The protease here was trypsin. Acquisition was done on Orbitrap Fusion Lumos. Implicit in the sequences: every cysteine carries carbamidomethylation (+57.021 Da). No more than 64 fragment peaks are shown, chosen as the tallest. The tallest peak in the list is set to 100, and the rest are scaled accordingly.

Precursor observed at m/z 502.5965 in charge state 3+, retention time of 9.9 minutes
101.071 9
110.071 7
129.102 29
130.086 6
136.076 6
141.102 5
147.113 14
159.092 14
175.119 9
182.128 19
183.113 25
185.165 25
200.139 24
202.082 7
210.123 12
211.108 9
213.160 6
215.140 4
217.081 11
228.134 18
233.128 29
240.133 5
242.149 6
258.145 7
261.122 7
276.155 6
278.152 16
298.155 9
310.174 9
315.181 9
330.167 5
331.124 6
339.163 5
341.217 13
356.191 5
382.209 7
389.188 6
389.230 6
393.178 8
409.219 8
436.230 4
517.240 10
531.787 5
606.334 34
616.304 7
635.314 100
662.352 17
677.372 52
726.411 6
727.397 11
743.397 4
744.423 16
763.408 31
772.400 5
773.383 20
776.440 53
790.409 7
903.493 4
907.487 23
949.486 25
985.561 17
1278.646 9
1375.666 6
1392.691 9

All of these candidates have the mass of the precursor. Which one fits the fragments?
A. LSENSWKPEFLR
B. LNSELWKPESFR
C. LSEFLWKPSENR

Answer B: LNSELWKPESFR. The number of matched b and y ions is 4 for A, 10 for B and 3 for C.

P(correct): 0.99
Peak annotations: 175.119 is y1; 409.219 is y3; 635.314 is y5; 763.408 is y6; 382.209 is y6^2+; 949.486 is y7; 531.787 is y8^2+; 1278.646 is y10; 1392.691 is y11; 228.134 is b2; 261.122 is y4-NH3^2+; 1375.666 is y11-NH3; 210.123 is b2-H2O; 211.108 is b2-NH3; 200.139 is a2; 330.167 is internal SEL; 331.124 is internal NSE; 159.092 is immonium W